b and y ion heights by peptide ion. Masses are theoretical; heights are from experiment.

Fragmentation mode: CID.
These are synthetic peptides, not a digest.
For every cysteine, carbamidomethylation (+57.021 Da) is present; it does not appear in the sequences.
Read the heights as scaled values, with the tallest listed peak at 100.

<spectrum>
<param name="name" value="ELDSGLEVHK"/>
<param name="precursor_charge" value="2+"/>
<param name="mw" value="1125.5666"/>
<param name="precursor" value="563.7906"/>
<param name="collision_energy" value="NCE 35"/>
<productMz>243.134 284.172 313.187 341.698 358.161 383.240 385.214 442.727 445.193 490.738 499.269 502.214 512.283 615.298 625.367 682.388 744.341 769.420 843.409 884.447 980.468 997.531</productMz>
<relInt>13 17 1 3 7 23 55 59 5 4 27 7 41 7 16 47 9 55 12 100 34 2</relInt>
<ann>"b2" "y2" "y5^2" "y6^2" "b3" "y3" "y7^2" "y8^2" "b4" "b9^2" "y9^2" "b5" "y4" "b6" "y5" "y6" "b7" "y7" "b8" "y8" "b9" "y9"</ann>
</spectrum>

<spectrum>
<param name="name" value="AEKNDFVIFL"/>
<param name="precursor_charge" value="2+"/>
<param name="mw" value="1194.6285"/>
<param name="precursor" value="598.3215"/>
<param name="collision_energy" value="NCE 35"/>
<productMz>201.087 279.170 329.182 353.164 392.254 402.698 443.225 459.240 491.323 498.282 532.774 558.252 562.803 638.391 705.320 753.418 804.389 867.461 917.473 995.556 1064.541</productMz>
<relInt>1 62 2 1 17 1 2 11 5 1 60 2 1 2 8 1 40 1 100 5 6</relInt>
<ann>"b2" "y2" "b3" "b6^2" "y3" "b7^2" "b4" "b8^2" "y4" "y8^2" "b9^2" "b5" "y9^2" "y5" "b6" "y6" "b7" "y7" "b8" "y8" "b9"</ann>
</spectrum>

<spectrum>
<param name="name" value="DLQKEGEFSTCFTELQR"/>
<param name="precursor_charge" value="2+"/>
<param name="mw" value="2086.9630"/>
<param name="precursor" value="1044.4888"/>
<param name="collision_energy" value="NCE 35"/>
<productMz>303.178 357.177 416.262 474.227 485.272 517.743 545.304 568.267 571.269 614.314 646.352 648.282 671.336 709.324 737.835 772.340 793.420 800.378 802.357 866.404 893.404 930.433 947.447 953.451 957.433 1034.479 1054.499 1135.527 1141.531 1288.599 1295.557 1417.642 1442.626 1474.663 1543.673 1603.706 1672.716 1731.801 1785.800 1859.859 1913.859</productMz>
<relInt>2 6 16 1 4 1 12 1 1 24 21 1 5 1 1 2 24 15 3 89 1 23 12 37 1 1 35 5 86 89 4 18 5 100 4 55 7 10 3 1 5</relInt>
<ann>"y2" "b3" "y3" "b8^2" "b4" "b9^2" "y4" "b10^2" "y9^2" "b5" "y5" "b11^2" "b6" "y11^2" "y12^2" "b13^2" "y6" "b7" "y13^2" "y14^2" "b15^2" "y15^2" "b8" "y7" "b16^2" "b9" "y8" "b10" "y9" "y10" "b11" "y11" "b12" "y12" "b13" "y13" "b14" "y14" "b15" "y15" "b16"</ann>
</spectrum>

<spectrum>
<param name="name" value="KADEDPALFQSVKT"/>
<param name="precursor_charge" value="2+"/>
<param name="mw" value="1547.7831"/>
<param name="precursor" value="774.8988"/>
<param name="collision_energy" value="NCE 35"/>
<productMz>248.160 315.166 347.229 364.167 420.709 434.261 444.209 447.258 494.243 495.785 553.298 558.272 559.236 562.320 601.788 651.322 656.289 675.333 709.388 710.851 715.370 727.326 822.472 840.410 893.509 987.478 990.562 1105.589 1115.537 1202.569 1234.631 1301.637 1349.658 1420.695 1429.732</productMz>
<relInt>5 7 1 1 1 6 7 1 2 1 1 4 64 6 7 1 2 1 18 6 2 9 8 33 2 21 100 11 14 8 10 43 9 10 1</relInt>
<ann>"y2" "b3" "y3" "b7^2" "b8^2" "y4" "b4" "y8^2" "b9^2" "y9^2" "y10^2" "b10^2" "b5" "y5" "b11^2" "b12^2" "b6" "y12^2" "y6" "y13^2" "b13^2" "b7" "y7" "b8" "y8" "b9" "y9" "y10" "b10" "b11" "y11" "b12" "y12" "y13" "b13"</ann>
</spectrum>

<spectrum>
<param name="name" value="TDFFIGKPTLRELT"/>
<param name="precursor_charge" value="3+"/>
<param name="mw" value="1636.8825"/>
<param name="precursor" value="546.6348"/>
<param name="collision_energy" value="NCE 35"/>
<productMz>217.082 233.150 316.192 362.192 364.150 366.716 405.213 453.740 479.290 511.219 518.293 560.805 624.303 631.377 637.877 638.856 681.324 703.377 711.411 732.425 759.919 768.925 809.419 829.478 906.472 957.573 1007.520 1014.594 1120.604 1127.678 1276.705</productMz>
<relInt>13 1 1 1 11 1 2 1 3 7 3 1 10 1 48 44 2 2 100 1 18 9 2 9 1 1 1 1 1 1 1</relInt>
<ann>"b2" "y2" "y5^2" "y3" "b3" "y6^2" "b7^2" "b8^2" "y8^2" "b4" "y4" "b10^2" "b5" "y5" "y11^2" "b11^2" "b6" "b12^2" "y12^2" "y6" "b13^2" "y13^2" "b7" "y7" "b8" "y8" "b9" "y9" "b10" "y10" "b11"</ann>
</spectrum>

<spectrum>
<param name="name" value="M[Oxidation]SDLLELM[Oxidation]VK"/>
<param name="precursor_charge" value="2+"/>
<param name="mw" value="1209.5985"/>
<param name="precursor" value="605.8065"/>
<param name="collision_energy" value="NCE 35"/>
<productMz>235.075 246.181 318.175 350.102 393.217 431.259 463.186 488.773 506.301 532.289 576.270 635.343 705.312 748.427 818.396 861.511 965.432 976.538 1063.570 1064.500</productMz>
<relInt>21 7 1 32 34 2 39 1 58 5 40 100 21 98 14 35 9 35 8 13</relInt>
<ann>"b2" "y2" "y5^2" "b3" "y3" "y7^2" "b4" "y8^2" "y4" "y9^2" "b5" "y5" "b6" "y6" "b7" "y7" "b8" "y8" "y9" "b9"</ann>
</spectrum>

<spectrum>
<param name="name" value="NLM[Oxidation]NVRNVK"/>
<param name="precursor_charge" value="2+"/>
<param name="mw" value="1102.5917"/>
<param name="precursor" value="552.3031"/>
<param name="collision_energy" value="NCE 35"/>
<productMz>228.134 246.181 258.666 308.200 360.224 365.222 372.695 375.170 429.716 438.740 479.250 489.213 495.282 516.325 588.281 615.394 729.437 744.382 858.425 876.472 957.493 989.556</productMz>
<relInt>5 2 1 1 3 1 2 3 9 17 9 4 100 11 3 3 11 4 7 11 24 1</relInt>
<ann>"b2" "y2" "y4^2" "y5^2" "y3" "y6^2" "b6^2" "b3" "b7^2" "y7^2" "b8^2" "b4" "y8^2" "y4" "b5" "y5" "y6" "b6" "b7" "y7" "b8" "y8"</ann>
</spectrum>

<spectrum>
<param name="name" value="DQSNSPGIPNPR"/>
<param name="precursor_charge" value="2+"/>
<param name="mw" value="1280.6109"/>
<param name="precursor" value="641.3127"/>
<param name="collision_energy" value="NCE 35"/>
<productMz>244.093 272.172 327.190 331.125 375.716 386.215 419.233 445.168 476.254 483.267 519.770 532.200 583.799 596.352 629.253 653.373 686.274 750.426 799.358 837.458 896.411 951.501 1010.454 1038.533 1107.506</productMz>
<relInt>5 7 1 2 1 2 1 3 1 100 2 22 4 3 2 3 1 42 45 12 1 4 7 9 1</relInt>
<ann>"b2" "y2" "y6^2" "b3" "y7^2" "y3" "y8^2" "b4" "y9^2" "y4" "y10^2" "b5" "y11^2" "y5" "b6" "y6" "b7" "y7" "b8" "y8" "b9" "y9" "b10" "y10" "b11"</ann>
</spectrum>

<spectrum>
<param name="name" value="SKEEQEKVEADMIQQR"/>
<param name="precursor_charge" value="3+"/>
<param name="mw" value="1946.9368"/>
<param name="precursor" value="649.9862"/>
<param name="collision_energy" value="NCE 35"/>
<productMz>216.122 216.134 272.664 303.178 338.184 345.177 366.164 395.697 430.211 431.216 431.236 474.219 479.746 544.267 544.320 545.271 579.786 602.278 609.319 637.299 673.840 675.361 702.819 731.321 737.870 759.361 790.388 802.391 823.391 859.416 861.425 866.912 887.420 958.484 990.467 1087.527 1089.536 1158.564 1217.631 1273.591 1346.673 1404.631 1474.732 1517.715</productMz>
<relInt>6 6 1 5 1 4 1 1 1 30 30 4 13 45 45 12 14 5 14 28 4 34 17 10 9 16 30 24 7 18 34 100 4 4 26 2 9 2 1 2 1 1 1 1</relInt>
<ann>"y3^2" "b2" "y4^2" "y2" "y5^2" "b3" "b6^2" "y6^2" "b7^2" "y7^2" "y3" "b4" "b8^2" "b9^2" "y4" "y9^2" "b10^2" "b5" "y10^2" "b11^2" "y11^2" "y5" "b12^2" "b6" "y12^2" "b13^2" "y6" "y13^2" "b14^2" "b7" "y7" "y14^2" "b15^2" "b8" "y8" "b9" "y9" "b10" "y10" "b11" "y11" "b12" "y12" "b13"</ann>
</spectrum>

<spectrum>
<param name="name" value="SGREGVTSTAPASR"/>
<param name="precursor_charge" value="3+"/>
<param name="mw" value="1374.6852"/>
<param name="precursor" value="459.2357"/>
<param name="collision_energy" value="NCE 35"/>
<productMz>131.579 145.061 175.119 215.606 215.624 244.117 251.143 262.151 293.651 301.666 333.188 344.175 345.182 387.691 395.706 430.204 430.241 445.241 473.733 473.751 487.226 501.278 522.259 538.273 557.778 586.294 601.294 602.326 687.342 689.358 774.374 790.405 875.422 889.474 946.459 946.495 1075.538</productMz>
<relInt>1 1 1 11 11 1 2 4 1 2 2 4 5 4 4 100 100 1 34 34 1 16 1 1 1 6 1 7 6 4 1 1 1 1 3 3 1</relInt>
<ann>"y2^2" "b2" "y1" "b4^2" "y4^2" "b5^2" "y5^2" "y2" "b6^2" "y6^2" "y3" "b7^2" "y7^2" "b8^2" "y8^2" "b4" "y4" "y9^2" "b10^2" "y10^2" "b5" "y5" "b11^2" "y11^2" "b12^2" "b6" "b13^2" "y6" "b7" "y7" "b8" "y8" "b9" "y9" "b10" "y10" "y11"</ann>
</spectrum>

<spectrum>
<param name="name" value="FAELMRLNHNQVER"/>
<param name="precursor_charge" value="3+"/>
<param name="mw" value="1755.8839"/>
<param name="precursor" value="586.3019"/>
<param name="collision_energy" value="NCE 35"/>
<productMz>175.119 202.119 219.113 266.148 304.162 323.169 348.155 374.694 391.699 403.230 448.720 461.239 488.258 505.262 531.289 556.787 583.313 592.280 613.809 645.331 648.833 677.838 705.375 727.372 748.381 769.896 782.390 791.893 805.415 861.465 896.433 975.508 1009.517 1112.567 1226.610</productMz>
<relInt>1 1 10 1 1 1 5 1 5 3 1 2 1 2 8 8 1 1 6 12 26 5 36 2 2 100 3 7 30 1 3 5 1 1 1</relInt>
<ann>"y1" "y3^2" "b2" "y4^2" "y2" "y5^2" "b3" "b6^2" "y6^2" "y3" "y7^2" "b4" "b8^2" "y8^2" "y4" "b9^2" "y9^2" "b5" "b10^2" "y5" "y10^2" "b11^2" "y11^2" "b12^2" "b6" "y12^2" "y6" "b13^2" "y13^2" "b7" "y7" "b8" "y8" "b9" "b10"</ann>
</spectrum>

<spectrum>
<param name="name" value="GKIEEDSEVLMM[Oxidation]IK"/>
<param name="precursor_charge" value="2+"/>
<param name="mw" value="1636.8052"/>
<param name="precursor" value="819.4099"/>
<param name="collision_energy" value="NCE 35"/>
<productMz>260.197 299.208 380.180 407.232 428.250 440.238 483.754 494.235 538.273 541.267 557.293 616.297 651.357 670.310 672.320 689.815 726.852 746.357 750.425 759.352 790.899 879.468 888.395 966.500 987.463 1081.527 1100.547 1210.569 1231.588 1339.612 1378.623 1452.696 1491.707</productMz>
<relInt>16 30 8 47 15 3 13 17 66 12 33 47 95 18 91 33 43 30 60 18 37 37 37 79 63 100 90 82 71 86 25 41 21</relInt>
<ann>"y2" "b3" "b7^2" "y3" "b4" "y7^2" "y8^2" "b9^2" "y4" "y9^2" "b5" "b11^2" "y5" "y11^2" "b6" "b12^2" "y12^2" "b13^2" "y6" "b7" "y13^2" "y7" "b8" "y8" "b9" "y9" "b10" "y10" "b11" "y11" "b12" "y12" "b13"</ann>
</spectrum>

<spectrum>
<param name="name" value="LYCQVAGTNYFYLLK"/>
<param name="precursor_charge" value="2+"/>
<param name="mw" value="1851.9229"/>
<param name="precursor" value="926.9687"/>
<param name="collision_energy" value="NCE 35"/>
<productMz>260.197 277.155 373.281 437.185 531.287 536.344 565.244 664.312 683.413 735.349 788.895 792.371 846.476 870.427 893.419 960.519 1007.461 1061.567 1118.588 1170.525 1189.625 1288.694 1317.593 1416.752 1480.657 1576.783 1593.741 1706.825</productMz>
<relInt>1 1 6 7 1 14 7 30 14 31 42 9 7 3 8 18 2 15 83 4 100 19 7 10 6 5 6 6</relInt>
<ann>"y2" "b2" "y3" "b3" "y8^2" "y4" "b4" "b5" "y5" "b6" "y13^2" "b7" "y6" "y14^2" "b8" "y7" "b9" "y8" "y9" "b10" "y10" "y11" "b11" "y12" "b12" "y13" "b13" "b14"</ann>
</spectrum>